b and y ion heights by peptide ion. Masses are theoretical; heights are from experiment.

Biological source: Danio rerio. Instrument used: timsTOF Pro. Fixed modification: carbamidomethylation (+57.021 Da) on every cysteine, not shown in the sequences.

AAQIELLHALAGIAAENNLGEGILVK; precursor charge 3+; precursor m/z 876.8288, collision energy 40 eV
246.181 34 y2+
271.140 45 b3+
359.265 50 y3+
384.224 23 b4+
438.751 31 b8++
472.349 7 y4+
474.269 47 b9++
513.267 26 b5+
528.806 19 y10++
529.371 18 y5+
530.811 87 b10++
566.330 37 b11++
593.327 52 y11++
594.840 84 b12++
626.351 50 b6+
628.846 50 y12++
651.382 74 b13++
658.413 26 y6+
664.364 53 y13++
686.901 26 b14++
715.435 100 y7+
720.906 51 y14++
722.420 22 b15++
739.435 30 b7+
749.417 32 y15++
786.941 7 b16++
828.519 14 y8+
843.962 25 b17++
876.494 80 b8+
876.996 23 y18++
900.984 31 b18++
942.562 31 y9+
947.531 15 b9+
957.526 53 b19++
1056.605 32 y10+
1058.610 31 y21++
1060.615 22 b10+
1079.069 7 b22++
1123.131 18 y22++
1131.652 16 b11+
1135.611 26 b23++
1179.673 14 y23++
1185.647 18 y11+
1188.674 7 b12+
1192.153 17 b24++
1256.684 28 y12+
1301.758 36 b13+
1327.722 61 y13+
1372.795 7 b14+
1443.832 7 b15+

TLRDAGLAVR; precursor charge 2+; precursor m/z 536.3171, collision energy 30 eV
215.139 17 b2+
274.187 46 y2+
371.240 19 b3+
458.309 43 y4+
486.267 44 b4+
515.330 89 y5+
557.304 68 b5+
586.367 68 y6+
614.326 43 b6+
701.394 100 y7+
727.410 83 b7+
798.447 24 b8+
857.495 57 y8+
897.515 84 b9+

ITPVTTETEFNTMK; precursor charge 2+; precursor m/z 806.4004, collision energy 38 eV
215.139 52 b2+
278.153 41 y2+
312.192 24 b3+
379.201 100 y3+
411.260 8 b4+
493.244 23 y4+
512.308 11 b5+
640.312 41 y5+
742.398 30 b7+
769.355 17 y6+
870.403 9 y7+
999.445 38 y8+
1100.493 9 y9+
1119.557 18 b10+
1201.541 26 y10+
1397.662 18 y12+

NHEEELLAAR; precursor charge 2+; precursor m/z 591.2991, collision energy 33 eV
246.156 2 y2+
252.109 33 b2+
317.193 10 y3+
381.152 16 b3+
430.277 21 y4+
510.194 8 b4+
543.361 28 y5+
639.237 10 b5+
672.404 29 y6+
752.321 7 b6+
801.446 69 y7+
865.405 3 b7+
930.489 100 y8+
936.442 3 b8+
1007.479 1 b9+
1067.548 2 y9+

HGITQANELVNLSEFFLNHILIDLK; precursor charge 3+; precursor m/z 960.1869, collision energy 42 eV
195.088 58 b2+
260.197 36 y2+
308.172 12 b3+
375.224 78 y3+
409.219 22 b4+
426.204 20 b8++
426.271 51 y7++
482.746 36 b9++
483.293 53 y8++
488.308 78 y4+
532.280 100 b10++
537.278 21 b5+
539.835 39 y9++
589.302 53 b11++
601.392 57 y5+
608.315 29 b6+
613.369 67 y10++
645.844 40 b12++
686.903 44 y11++
689.360 56 b13++
714.476 21 y6+
722.358 11 b7+
751.424 30 y12++
753.881 53 b14++
827.415 88 b15++
851.401 12 b8+
851.482 63 y14++
851.535 22 y7+
908.504 63 y15++
964.485 11 b9+
965.578 11 y8+
1014.580 61 y17++
1063.553 21 b10+
1078.662 12 y9+
1083.042 36 b19++
1171.641 10 y20++
1196.126 21 b21++
1225.730 10 y10+
1252.668 29 b22++
1286.194 31 y22++
1310.182 14 b23++

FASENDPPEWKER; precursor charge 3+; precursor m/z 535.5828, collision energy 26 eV
219.113 17 b2+
304.162 43 y2+
306.145 7 b3+
422.719 12 y6++
432.257 19 y3+
435.187 9 b4+
471.246 100 y7++
528.759 12 y8++
549.230 4 b5+
585.781 10 y9++
618.336 24 y4+
650.302 20 y10++
664.257 23 b6+
693.818 23 y11++
729.336 19 y12++
747.378 17 y5+
844.431 31 y6+
941.484 22 y7+
1056.511 7 y8+
1170.554 9 y9+

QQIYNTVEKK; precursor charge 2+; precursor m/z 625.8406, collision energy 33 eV
257.124 72 b2+
404.250 76 y3+
503.319 87 y4+
533.272 100 b4+
604.366 76 y5+
718.409 32 y6+
748.362 59 b6+
881.473 71 y7+
976.473 37 b8+
994.557 51 y8+
1122.615 54 y9+

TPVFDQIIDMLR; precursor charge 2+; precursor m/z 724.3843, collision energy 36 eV
298.176 100 b3+
419.243 49 y3+
445.245 15 b4+
534.270 14 y4+
560.271 46 b5+
647.354 92 y5+
760.439 28 y6+
801.414 13 b7+
888.497 52 y7+
1003.524 13 y8+
1150.593 43 y9+
1249.661 11 y10+